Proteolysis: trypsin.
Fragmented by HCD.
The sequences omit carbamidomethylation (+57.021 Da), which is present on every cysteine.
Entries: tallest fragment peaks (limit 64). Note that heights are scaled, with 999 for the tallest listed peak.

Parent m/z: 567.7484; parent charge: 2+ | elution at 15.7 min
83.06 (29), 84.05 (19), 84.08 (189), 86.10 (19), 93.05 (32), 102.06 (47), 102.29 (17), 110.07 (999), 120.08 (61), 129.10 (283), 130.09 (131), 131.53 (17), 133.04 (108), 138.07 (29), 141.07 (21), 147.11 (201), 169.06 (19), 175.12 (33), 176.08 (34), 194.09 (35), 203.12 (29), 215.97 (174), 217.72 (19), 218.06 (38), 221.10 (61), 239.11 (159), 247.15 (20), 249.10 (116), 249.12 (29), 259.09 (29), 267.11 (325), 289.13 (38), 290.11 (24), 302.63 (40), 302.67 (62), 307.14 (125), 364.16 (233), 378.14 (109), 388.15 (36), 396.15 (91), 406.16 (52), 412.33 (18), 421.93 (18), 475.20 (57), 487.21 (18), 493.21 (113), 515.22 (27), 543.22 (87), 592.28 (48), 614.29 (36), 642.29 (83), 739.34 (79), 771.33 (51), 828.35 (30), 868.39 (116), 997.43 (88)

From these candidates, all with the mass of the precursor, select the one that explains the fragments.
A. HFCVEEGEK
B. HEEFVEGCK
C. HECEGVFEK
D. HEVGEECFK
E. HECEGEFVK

Select B (HEEFVEGCK). Tally of matched b and y ions: 2 for A, 14 for B, 4 for C, 4 for D and 4 for E.

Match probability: 99%
Fragment annotation:
84.05 immonium E-H2O
84.08 immonium K-NH3
102.06 immonium E
110.07 immonium H
120.08 immonium F
129.10 y1-H2O
130.09 y1-NH3
133.04 immonium C(cam)
147.11 y1
218.06 internal-GC
239.11 a2
247.15 internal-FV
249.10 b2-H2O
259.09 internal-EE
267.11 b2
289.13 y2-H2O
290.11 y2-NH3
307.14 y2
364.16 y3
378.14 b3-H2O
388.15 internal-EEF-H2O
396.15 b3
406.16 internal-EEF
475.20 y4-H2O
493.21 y4
515.22 a4
543.22 b4
592.28 y5
614.29 a5
642.29 b5
739.34 y6
771.33 b6
828.35 b7
868.39 y7
997.43 y8